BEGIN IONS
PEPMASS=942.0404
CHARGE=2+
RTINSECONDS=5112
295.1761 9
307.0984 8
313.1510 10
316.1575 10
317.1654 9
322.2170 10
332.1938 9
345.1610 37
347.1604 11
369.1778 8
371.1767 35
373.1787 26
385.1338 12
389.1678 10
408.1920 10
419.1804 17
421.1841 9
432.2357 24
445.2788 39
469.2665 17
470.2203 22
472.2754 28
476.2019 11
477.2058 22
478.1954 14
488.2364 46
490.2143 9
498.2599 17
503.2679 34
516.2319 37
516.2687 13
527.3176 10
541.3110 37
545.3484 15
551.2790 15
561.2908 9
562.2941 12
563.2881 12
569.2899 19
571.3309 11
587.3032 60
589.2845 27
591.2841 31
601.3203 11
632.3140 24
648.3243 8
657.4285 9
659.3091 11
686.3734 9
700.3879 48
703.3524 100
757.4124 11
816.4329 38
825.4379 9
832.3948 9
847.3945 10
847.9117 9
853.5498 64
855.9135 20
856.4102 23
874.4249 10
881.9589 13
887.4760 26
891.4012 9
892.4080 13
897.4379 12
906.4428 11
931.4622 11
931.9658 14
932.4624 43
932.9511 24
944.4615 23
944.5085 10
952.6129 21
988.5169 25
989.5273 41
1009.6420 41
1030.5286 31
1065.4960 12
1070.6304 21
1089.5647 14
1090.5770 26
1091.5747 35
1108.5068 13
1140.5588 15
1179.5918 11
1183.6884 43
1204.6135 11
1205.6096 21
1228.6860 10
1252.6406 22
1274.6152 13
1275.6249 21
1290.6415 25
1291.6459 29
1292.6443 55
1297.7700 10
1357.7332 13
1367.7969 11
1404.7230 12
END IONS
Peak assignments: y3+ (332.1938), y4+ (445.2788), y6+ (657.4285), y8+ (853.5498), y9+ (952.6129), y10+ (1009.6420), y11+ (1183.6884), y13+ (1367.7969), b5+ (516.2687), b6+ (587.3032), b7+ (700.3879), b8+ (874.4249), b9+ (931.4622), b10+ (1030.5286), y5-NH3+ (527.3176), b5-H2O+ (498.2599), b6-H2O+ (569.2899), b8-H2O+ (856.4102), internal LC(pam)G (345.1610), internal TSEA (389.1678)
Ranking:
- VVTSEALC(pam)GVPVLVLANK | 99%
Molecular formula: C84H147N21O25S | Calculated mass: 1882.0598 Da | Explained intensity: 25% | Protein: ADP-ribosylation factor-related protein 1 (ARFRP1, Q13795) | Location: 118-135 | Protein's organism: Homo sapiens | Neutral mass: 1882.066 Da | Order not shown by the fragments: V1-E5, P11-V12, L13-V14, A16-K18

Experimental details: In terms of species, the sample is from Homo sapiens. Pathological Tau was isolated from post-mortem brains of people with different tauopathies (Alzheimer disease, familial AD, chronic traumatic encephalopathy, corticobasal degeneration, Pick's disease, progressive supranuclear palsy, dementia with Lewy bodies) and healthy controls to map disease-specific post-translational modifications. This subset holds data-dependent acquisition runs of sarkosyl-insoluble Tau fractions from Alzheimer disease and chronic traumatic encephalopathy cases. Sample conditions: material: cerebral cortex; clinical group: chronic traumatic encephalopathy; extract: sarkosyl-insoluble fraction. Protease for the digest: trypsin. Instrument for these spectra: timsTOF Pro.